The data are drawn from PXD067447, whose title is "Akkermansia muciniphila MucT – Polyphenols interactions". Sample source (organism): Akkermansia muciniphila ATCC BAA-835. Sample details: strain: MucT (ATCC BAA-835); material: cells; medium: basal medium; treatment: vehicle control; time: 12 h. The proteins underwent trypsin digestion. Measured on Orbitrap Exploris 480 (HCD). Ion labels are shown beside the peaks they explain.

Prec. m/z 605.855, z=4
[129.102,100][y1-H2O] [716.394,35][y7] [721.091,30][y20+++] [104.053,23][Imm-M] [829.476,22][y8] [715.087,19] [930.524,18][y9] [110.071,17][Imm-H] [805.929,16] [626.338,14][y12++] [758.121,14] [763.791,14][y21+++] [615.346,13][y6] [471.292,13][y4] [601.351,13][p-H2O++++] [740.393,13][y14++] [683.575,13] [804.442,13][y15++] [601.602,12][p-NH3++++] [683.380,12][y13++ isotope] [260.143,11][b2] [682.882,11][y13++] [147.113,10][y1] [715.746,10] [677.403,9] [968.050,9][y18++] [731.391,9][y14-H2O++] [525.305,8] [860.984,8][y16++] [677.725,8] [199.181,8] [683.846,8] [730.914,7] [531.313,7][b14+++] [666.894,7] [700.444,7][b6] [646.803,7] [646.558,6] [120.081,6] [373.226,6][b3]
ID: MKLLTLLKDLPSHTLTGSPQVK, 99%
PTMs: none
Theoretical neutral mass: 2419.3873 Da
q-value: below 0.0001
Source protein: UDP-N-acetylmuramoyl-L-alanyl-D-glutamate--2,6-diaminopimelate ligase (murE, B2UPL3)
Location: 1-22
Species: Akkermansia muciniphila
Stretches of unproven order: T5-L6, P11-H13, G17-S18, P19-V21